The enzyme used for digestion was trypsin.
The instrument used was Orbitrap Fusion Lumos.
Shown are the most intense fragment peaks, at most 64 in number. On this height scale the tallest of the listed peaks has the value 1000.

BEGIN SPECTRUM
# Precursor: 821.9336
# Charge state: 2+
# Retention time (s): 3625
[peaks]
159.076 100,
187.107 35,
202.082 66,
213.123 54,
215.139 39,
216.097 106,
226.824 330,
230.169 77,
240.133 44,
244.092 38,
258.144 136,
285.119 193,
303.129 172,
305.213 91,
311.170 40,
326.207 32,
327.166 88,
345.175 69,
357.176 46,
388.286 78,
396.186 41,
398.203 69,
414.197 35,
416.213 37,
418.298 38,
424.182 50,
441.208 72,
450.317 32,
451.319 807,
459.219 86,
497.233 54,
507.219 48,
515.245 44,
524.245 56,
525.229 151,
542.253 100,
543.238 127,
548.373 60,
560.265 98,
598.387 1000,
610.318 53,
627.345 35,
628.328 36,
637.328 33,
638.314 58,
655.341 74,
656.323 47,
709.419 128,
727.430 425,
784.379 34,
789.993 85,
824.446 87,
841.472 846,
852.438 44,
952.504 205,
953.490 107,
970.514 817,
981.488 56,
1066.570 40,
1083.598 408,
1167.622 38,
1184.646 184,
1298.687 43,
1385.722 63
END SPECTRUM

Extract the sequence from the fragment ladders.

Charge 2+ and m/z 821.9336 put the neutral mass of the precursor at 1641.853 Da.

Beginning at water plus a proton (19.018), read the y ions from the C-terminus:
y1 451.319: +432.301 = K(+304.21)
y2 598.387: +147.068 = F
y3 727.430: +129.043 = E
y4 841.472: +114.042 = N
y5 970.514: +129.042 = E
y6 1083.598: +113.084 = L/I
y7 1184.646: +101.048 = T
y8 1298.687: +114.041 = N
y9 1385.722: +87.035 = S
The whole peptide (MH+) lies 257.14 above the last y ion, matching tentatively R + T, order unknown

b ladder, read from the N-terminal end, beginning with a proton (1.007):
b2 159.076: +158.069 = tentatively A + S, or G + T, order unknown
b3 258.144: +99.068 = V
b4 345.175: +87.031 = S
b5 459.219: +114.044 = N
b6 560.265: +101.046 = T

The steps fix <158.069>VSNTLENEFK[TMTpro], where a mass stands for residues that they leave open. I and L are not distinguished.

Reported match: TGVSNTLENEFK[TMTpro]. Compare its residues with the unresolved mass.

TG weighs 158.069, for the gap of 158.069.
The whole peptide comes to 1641.853 Da, against 1641.853 measured.

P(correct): 99%
Peak identities: b2 159.076; VS internal 187.107; SN internal 202.082; TL internal 215.139; NT internal 216.097; b3-H2O 240.133; EN internal 244.092; b3 258.144; SNT-H2O internal 285.119; SNT internal 303.129; intact tag 305.213; b4-H2O 327.166; b4 345.175; LEN internal 357.176; SNTL internal 416.213; b5-H2O 441.208; y1 451.319; b5 459.219; b6-H2O 542.253; b6-NH3 543.238; b6 560.265; y2 598.387; b7-H2O 655.341; b7-NH3 656.323; y3-H2O 709.419; y3 727.430; b8-H2O 784.379; y4-NH3 824.446; y4 841.472; y5-H2O 952.504; y5-NH3 953.490; y5 970.514; y6-NH3 1066.570; y6 1083.598; y7-NH3 1167.622; y7 1184.646; y8 1298.687; y9 1385.722